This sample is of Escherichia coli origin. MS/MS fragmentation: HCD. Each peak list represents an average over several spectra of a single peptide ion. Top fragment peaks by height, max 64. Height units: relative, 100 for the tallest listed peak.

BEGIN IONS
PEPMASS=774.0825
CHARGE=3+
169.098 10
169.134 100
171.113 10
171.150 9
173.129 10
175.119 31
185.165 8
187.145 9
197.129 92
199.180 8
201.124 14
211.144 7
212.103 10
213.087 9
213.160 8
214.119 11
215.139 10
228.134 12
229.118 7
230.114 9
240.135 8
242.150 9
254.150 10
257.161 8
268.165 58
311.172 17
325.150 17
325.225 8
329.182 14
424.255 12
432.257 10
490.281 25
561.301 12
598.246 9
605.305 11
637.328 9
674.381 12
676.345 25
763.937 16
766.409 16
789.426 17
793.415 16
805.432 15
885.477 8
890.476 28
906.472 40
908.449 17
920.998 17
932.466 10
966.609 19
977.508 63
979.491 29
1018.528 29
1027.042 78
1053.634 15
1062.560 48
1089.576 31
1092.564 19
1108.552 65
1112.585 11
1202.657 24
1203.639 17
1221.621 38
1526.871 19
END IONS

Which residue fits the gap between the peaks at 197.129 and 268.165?
Between the peaks lies a gap of 71.036, matching alanine (A), for which the residue mass is 71.037.

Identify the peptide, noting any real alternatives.
PVAPDANEPVKLAQTIADMALR
Reliability: high

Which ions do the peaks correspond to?
169.098 int. AP | 169.134 a2 | 171.113 int. VA | 175.119 y1 | 187.145 int. TI-CO | 197.129 b2 | 212.103 int. QT-H2O | 213.087 int. PD | 215.139 int. TI | 230.114 int. QT | 268.165 b3 | 325.225 int. PVK | 490.281 y4 | 605.305 y5 | 676.345 y6 | 763.937 y14++ | 766.409 b15++ | 789.426 y7 | 885.477 y16++ | 890.476 y8 | 920.998 y17++ | 1018.528 y9 | 1027.042 y19++ | 1062.560 y20++ | 1089.576 y10 | 1202.657 y11 | 1526.871 y14

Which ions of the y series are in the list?
y1, y4, y5, y6, y7, y8, y9, y10, y11, y14, y16, y17, y19 and y20.

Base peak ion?
The peak at m/z 169.134 is assigned to a2, which represents the first 2 residues (PV), charge 1+, minus CO.